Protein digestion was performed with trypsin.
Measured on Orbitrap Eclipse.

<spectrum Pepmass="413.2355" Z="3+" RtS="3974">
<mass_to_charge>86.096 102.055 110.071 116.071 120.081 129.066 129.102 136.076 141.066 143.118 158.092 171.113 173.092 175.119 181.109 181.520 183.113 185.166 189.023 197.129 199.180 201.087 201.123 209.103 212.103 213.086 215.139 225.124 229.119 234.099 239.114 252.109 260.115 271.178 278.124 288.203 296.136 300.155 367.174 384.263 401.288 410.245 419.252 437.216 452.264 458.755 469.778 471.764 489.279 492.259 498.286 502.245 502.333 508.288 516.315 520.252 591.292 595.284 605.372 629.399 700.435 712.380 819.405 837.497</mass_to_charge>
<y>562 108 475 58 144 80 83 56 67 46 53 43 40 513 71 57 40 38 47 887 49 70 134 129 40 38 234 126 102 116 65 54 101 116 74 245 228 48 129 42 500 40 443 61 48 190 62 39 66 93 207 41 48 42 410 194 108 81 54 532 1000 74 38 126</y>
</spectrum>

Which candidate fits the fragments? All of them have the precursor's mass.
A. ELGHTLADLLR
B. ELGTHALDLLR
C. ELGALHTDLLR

Candidate B: ELGTHALDLLR.

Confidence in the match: 99%
Peak labels:
mz,ion
700.435,y6
86.096,imm L/I
629.399,y5
175.119,y1
401.288,y3
110.071,imm H
419.252,y7^2+
516.315,y4
288.203,y2
215.139,a2
296.136,int(GTH)
498.286,y9^2+
520.252,b5-H2O
201.123,int(LD-CO)
209.103,int(HA)
367.174,int(GTHA)
225.124,b2-H2O
837.497,y7
271.178,y2-NH3
102.055,a1
591.292,b6-H2O
229.119,int(LD)
278.124,int(GTH-H2O)
181.109,int(HA-CO)
489.279,y9-H2O^2+
239.114,int(TH)
469.778,y8^2+
437.216,int(HALD)
158.092,y1-NH3
300.155,b3
143.118,int(LG-CO)
171.113,int(LG)
384.263,y3-NH3
410.245,y7-H2O^2+
819.405,b8-H2O